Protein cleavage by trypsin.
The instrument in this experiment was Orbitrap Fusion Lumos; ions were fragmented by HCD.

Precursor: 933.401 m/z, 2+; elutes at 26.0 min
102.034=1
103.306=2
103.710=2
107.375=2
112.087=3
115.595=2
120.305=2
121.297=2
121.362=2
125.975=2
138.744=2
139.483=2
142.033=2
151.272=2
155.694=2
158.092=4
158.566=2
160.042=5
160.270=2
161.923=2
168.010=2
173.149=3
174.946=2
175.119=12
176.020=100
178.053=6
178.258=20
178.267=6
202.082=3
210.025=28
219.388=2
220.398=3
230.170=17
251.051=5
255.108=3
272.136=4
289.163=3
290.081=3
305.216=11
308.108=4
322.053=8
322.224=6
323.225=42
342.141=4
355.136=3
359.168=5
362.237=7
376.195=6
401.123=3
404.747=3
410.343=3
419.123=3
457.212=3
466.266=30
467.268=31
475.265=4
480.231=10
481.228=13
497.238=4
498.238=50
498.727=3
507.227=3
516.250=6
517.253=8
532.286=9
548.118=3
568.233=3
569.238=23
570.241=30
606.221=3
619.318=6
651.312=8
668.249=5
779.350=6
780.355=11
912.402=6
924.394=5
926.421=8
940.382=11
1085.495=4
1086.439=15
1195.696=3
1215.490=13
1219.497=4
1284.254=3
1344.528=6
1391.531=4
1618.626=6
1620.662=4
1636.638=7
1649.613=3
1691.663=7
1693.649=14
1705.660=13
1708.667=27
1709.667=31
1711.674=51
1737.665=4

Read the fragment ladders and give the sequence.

The precursor, m/z 933.401 with charge state 2+, has neutral mass 1864.787 Da.

y ions in order from the C-terminus, measured from water plus a proton (19.018):
y1 175.119: +156.101 = R
y2 289.163: +114.044 = N
y3 376.195: +87.032 = S
y4 475.265: +99.070 = V
y5 532.286: +57.021 = G
y6 619.318: +87.032 = S
y7 779.350: +160.032 = C(+57.02)
y8 926.421: +147.071 = F
y9 1086.439: +160.018 = C(+57.02)
y10 1215.490: +129.051 = E
y11 1344.528: +129.038 = E
Delta (MH+ - last y): 521.27 = a gap, perhaps C(+57.02) + G, after taking off the terminal +304.21

b ladder from the N-terminus, baseline proton = 1.007:
b1 362.237: +361.230 = G with the terminal +304.21
b3 651.312: +289.075 = a gap, perhaps C(+57.02) + E
b4 780.355: +129.043 = E
b5 940.382: +160.027 = C(+57.02)
b? 1391.531: +451.149 = residues left unassigned

The complement of y 1344.528 lies 160.04 from b 362.237: C(+57.02)

For the matched peptide, (tmtpro)-GC(cam)EEC(cam)FC(cam)SGVSNR, the calculated mass is 1864.783 Da.

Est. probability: 0.99
Matched peaks:
- 112.087: imm R-NH3
- 158.092: y1-NH3+
- 175.119: y1+
- 272.136: y2-NH3+
- 289.163: y2+
- 305.216: tag ion
- 359.168: y3-NH3+
- 362.237: b1+
- 376.195: y3+
- 475.265: y4+
- 532.286: y5+
- 619.318: y6+
- 651.312: b3+
- 779.350: y7+
- 780.355: b4+
- 924.394: parent-H2O++
- 926.421: y8+
- 940.382: b5+
- 1086.439: y9+
- 1215.490: y10+
- 1344.528: y11+
- 1391.531: b9+